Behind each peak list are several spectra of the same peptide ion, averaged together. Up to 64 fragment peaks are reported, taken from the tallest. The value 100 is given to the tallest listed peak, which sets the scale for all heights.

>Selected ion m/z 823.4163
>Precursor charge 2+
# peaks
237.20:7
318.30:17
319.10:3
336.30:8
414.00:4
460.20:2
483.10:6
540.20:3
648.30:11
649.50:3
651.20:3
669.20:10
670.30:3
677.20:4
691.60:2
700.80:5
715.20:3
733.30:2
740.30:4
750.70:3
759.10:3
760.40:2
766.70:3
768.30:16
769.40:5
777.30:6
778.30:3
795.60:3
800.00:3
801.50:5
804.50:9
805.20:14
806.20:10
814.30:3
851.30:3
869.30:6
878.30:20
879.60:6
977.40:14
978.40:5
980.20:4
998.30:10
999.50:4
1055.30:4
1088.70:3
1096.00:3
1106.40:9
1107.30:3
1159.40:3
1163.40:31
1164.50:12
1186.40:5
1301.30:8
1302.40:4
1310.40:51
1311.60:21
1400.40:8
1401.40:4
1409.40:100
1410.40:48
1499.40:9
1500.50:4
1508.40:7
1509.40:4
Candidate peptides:
* HVVFGEVTEGMDVVK: 99%
Calculated mass: 1644.8181 Da | Organism: Schizosaccharomyces pombe | Residues whose order the peaks leave open: H1-V2
Matched peaks:
| m/z | ion |
|---|---|
| 460.20 | y4 |
| 648.30 | y6 |
| 777.30 | y7 |
| 878.30 | y8 |
| 977.40 | y9 |
| 1106.40 | y10 |
| 1163.40 | y11 |
| 1310.40 | y12 |
| 1409.40 | y13 |
| 336.30 | b3 |
| 483.10 | b4 |
| 540.20 | b5 |
| 669.20 | b6 |
| 768.30 | b7 |
| 869.30 | b8 |
| 998.30 | b9 |
| 1055.30 | b10 |
| 1186.40 | b11 |
| 1301.30 | b12 |
| 1400.40 | b13 |
| 1499.40 | b14 |
| 759.10 | y7-H2O |
| 651.20 | b6-H2O |
| 851.30 | b8-H2O |
| 980.20 | b9-H2O |
| 740.30 | a7 |
| 814.30 | precursor-H2O++ |
| 670.30 | b6 isotope |
| 769.40 | b7 isotope |
| 778.30 | y7 isotope |
| 978.40 | y9 isotope |
| 1107.30 | y10 isotope |
| 1164.50 | y11 isotope |
| 1302.40 | b12 isotope |
| 1311.60 | y12 isotope |
| 1401.40 | b13 isotope |
| 1410.40 | y13 isotope |
| 1500.50 | b14 isotope |

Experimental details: The sample under study is from Schizosaccharomyces pombe. Precursor fragmentation: CID. Fragment m/z values are accurate only to about 0.5.